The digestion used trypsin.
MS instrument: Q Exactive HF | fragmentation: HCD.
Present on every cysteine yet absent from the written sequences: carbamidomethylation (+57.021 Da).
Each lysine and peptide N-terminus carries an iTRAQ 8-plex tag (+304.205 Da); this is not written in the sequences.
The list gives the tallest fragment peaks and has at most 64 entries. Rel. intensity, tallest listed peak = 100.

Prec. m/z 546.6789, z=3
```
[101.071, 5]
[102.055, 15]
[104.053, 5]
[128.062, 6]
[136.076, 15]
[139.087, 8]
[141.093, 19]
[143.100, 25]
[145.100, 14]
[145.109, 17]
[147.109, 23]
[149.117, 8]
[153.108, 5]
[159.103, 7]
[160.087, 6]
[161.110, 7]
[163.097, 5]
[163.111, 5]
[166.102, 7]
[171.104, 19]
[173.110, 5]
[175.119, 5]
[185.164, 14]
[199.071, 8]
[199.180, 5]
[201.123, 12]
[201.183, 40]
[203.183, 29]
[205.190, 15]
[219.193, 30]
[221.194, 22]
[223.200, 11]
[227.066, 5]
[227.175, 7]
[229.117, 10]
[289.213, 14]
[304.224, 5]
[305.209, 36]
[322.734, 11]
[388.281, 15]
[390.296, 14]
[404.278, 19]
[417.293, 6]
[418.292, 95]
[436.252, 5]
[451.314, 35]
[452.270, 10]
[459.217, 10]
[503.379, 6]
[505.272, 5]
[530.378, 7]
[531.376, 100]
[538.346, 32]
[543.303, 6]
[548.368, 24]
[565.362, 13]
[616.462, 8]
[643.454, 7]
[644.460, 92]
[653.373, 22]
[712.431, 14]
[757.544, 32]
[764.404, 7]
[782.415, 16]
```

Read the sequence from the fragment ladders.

Precursor at m/z 546.6789 and 3+, hence neutral mass 1637.015 Da.

y ions in order from the C-terminus, measured from water plus a proton (19.018):
y1 451.314: +432.296 = K(+304.21)
y2 538.346: +87.032 = S
y3 653.373: +115.027 = D
y4 782.415: +129.042 = E
MH+ exceeds the last y ion by 855.61, corresponding to a gap, left open

The b ions, taken from the N-terminus, build up from a proton (1.007):
b1 418.292: +417.285 = L/I with the terminal +304.21
b2 531.376: +113.084 = L/I
b3 644.460: +113.084 = L/I
b4 757.544: +113.084 = L/I

Given the precursor mass, the b ion at 757.544 and the y ion at 782.415 break bonds that are 99.07 apart: V

Peptide: IILLVEDSK | calculated mass: 1637.022 Da. Caveat: nothing in these steps tells L from I.

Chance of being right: 0.99
Ions assigned: b2 531.376; b1 418.292; b3 644.460; cleaved tag 305.209; y1 451.314; b4 757.544; y2 538.346; y3 653.373; y4 782.415; imm E 102.055; a1 390.296; VE-CO internal 201.123; VE internal 229.117; a3 616.462; IL internal 227.175; y4-H2O 764.404; a2 503.379; IL-CO internal 199.180